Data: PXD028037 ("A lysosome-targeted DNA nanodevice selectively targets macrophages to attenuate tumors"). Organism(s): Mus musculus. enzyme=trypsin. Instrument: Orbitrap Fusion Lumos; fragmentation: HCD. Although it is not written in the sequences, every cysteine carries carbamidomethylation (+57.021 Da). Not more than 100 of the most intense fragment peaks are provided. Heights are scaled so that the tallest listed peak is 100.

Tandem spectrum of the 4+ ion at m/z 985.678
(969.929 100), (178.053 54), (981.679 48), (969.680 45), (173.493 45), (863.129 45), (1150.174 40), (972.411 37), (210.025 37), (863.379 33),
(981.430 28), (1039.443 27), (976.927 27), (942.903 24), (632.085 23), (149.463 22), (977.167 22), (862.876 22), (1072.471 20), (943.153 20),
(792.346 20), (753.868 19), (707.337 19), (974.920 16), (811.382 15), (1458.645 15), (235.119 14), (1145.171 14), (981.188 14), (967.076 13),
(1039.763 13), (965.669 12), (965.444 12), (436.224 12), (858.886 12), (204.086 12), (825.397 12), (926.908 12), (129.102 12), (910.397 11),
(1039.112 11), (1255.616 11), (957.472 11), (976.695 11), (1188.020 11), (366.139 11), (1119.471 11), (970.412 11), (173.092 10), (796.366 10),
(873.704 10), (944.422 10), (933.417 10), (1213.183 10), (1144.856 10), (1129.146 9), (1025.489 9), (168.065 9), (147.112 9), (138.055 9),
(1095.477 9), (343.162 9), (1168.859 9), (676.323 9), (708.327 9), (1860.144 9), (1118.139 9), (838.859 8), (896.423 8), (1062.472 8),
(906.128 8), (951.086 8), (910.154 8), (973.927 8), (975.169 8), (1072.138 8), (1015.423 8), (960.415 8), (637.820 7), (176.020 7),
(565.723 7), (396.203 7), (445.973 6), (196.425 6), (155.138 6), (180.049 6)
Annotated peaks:
| m/z | ion |
|---|---|
| 147.112 | y1 |
| 436.224 | y4 |
| 753.868 | y15^2+ |
| 811.382 | y16^2+ |
| 933.417 | y18^2+ |
| 1119.471 | y21^2+ |
| 1188.020 | y22^2+ |
| 792.346 | y22^3+ |
| 972.411 | y27^3+ |
| 1015.423 | y28^3+ |
| 1039.112 | y29^3+ |
| 1072.138 | y30^3+ |
| 1150.174 | y32^3+ |
| 960.415 | y36^4+ |
| 173.092 | b2 |
| 825.397 | b8 |
| 896.423 | b9 |
| 1025.489 | b10 |
| 973.927 | b18^2+ |
| 1095.477 | b20^2+ |
| 129.102 | y1-H2O |
| 708.327 | b7-H2O |
| 969.680 | precursor-CH4SO^4+ |
| 981.188 | precursor-H2O^4+ |
| 981.430 | precursor-NH3^4+ |
| 969.929 | precursor-CH4SO^4+ isotope |
| 981.679 | precursor-NH3^4+ isotope |
| 1039.443 | y29^3+ isotope |
| 1072.471 | y30^3+ isotope |
Peptide candidates:
  TAMSTPHVAEPAENEHDEQDEN(deam)GAEASAELRADAM(ox)AK - 0.90
Mods: deamidation on N22 and oxidation on M35; Intensity explained: 41%; Protein match: Moesin (Msn, P26041); Position in protein: 465-501